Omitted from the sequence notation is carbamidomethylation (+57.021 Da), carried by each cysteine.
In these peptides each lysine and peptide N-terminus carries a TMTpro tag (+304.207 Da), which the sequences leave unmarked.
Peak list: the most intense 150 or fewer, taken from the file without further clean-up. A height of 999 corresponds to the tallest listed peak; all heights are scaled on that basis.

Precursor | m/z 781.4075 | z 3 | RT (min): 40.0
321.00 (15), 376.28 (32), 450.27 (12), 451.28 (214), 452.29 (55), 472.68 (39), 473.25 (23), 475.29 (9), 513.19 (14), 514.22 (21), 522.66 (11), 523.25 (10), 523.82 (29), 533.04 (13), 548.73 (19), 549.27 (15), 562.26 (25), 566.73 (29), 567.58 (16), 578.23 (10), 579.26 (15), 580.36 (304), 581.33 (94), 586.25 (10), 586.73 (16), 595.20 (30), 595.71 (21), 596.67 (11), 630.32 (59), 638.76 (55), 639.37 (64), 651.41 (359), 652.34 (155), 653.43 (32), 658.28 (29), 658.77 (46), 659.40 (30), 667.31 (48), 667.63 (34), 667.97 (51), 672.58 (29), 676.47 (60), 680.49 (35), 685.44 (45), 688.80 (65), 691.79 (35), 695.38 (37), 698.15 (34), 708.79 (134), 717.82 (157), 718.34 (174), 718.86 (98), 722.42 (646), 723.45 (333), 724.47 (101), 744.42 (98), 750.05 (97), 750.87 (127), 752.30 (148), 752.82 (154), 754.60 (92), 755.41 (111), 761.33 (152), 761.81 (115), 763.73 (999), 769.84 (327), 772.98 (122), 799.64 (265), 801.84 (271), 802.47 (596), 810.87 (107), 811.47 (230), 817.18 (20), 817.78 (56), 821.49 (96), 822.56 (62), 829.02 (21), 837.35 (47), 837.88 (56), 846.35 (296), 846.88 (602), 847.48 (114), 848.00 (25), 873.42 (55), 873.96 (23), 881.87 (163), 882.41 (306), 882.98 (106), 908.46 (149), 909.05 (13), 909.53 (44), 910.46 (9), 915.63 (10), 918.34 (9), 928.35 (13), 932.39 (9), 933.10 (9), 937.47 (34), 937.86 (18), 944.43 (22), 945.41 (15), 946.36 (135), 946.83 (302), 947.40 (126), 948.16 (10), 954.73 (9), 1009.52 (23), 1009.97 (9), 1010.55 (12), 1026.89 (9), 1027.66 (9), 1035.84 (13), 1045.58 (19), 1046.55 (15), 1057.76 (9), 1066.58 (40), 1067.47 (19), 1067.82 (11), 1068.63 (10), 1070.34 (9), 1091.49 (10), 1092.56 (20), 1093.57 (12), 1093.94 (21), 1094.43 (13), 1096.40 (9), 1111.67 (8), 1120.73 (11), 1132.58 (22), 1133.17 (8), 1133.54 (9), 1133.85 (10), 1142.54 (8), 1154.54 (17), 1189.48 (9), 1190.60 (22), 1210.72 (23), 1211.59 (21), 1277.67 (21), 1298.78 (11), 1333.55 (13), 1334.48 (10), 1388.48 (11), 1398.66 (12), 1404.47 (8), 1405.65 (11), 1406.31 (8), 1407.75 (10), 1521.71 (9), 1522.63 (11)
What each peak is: 451.28 = y1, 580.36 = y2, 651.41 = y3, 722.42 = y4, 821.49 = y5, 908.46 = y6, 1009.52 = y7, 1066.58 = y8, 1210.72 = y10, 376.28 = b1, 685.44 = b4, 944.43 = b7, 472.68 = b7 2+, 1132.58 = b9, 566.73 = b9 2+, 595.20 = b10 2+, 638.76 = b11 2+, 718.34 = b13 2+, 761.33 = b14 2+, 810.87 = b15 2+, 846.88 = b16 2+, 882.41 = b17 2+, 946.83 = b18 2+, 562.26 = y2-H2O, 658.28 = b12-H2O 2+, 708.79 = b13-H2O 2+, 752.30 = b14-H2O 2+, 801.84 = b15-H2O 2+, 837.35 = b16-H2O 2+, 937.47 = b18-H2O 2+, 452.29 = y1 isotope, 581.33 = y2 isotope, 652.34 = y3 isotope, 723.45 = y4 isotope, 822.56 = y5 isotope, 945.41 = b7 isotope, 1067.47 = y8 isotope, 1211.59 = y10 isotope
Interpretation: AHTAGSDTSGSGTSVAAEK - 0.99
Modifications: only the fixed ones
Theoretical neutral mass: 2341.2007 Da
Bond coverage: 13 of 18
Species: Streptomyces formicae
Residues the ladder does not order: H2-A4, G5-D7, T8-S9

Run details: Sample origin: Streptomyces formicae. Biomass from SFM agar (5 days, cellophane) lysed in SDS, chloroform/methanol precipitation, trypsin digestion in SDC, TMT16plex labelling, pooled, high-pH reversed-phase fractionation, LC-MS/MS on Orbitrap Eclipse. Recorded for this sample: material: whole-cell biomass; medium: SFM agar; time: 5 days growth. Protease used: trypsin. Spectra were acquired by CID fragmentation; the instrument was Orbitrap Eclipse. MS2 resolution: low (0.5 m/z tolerance).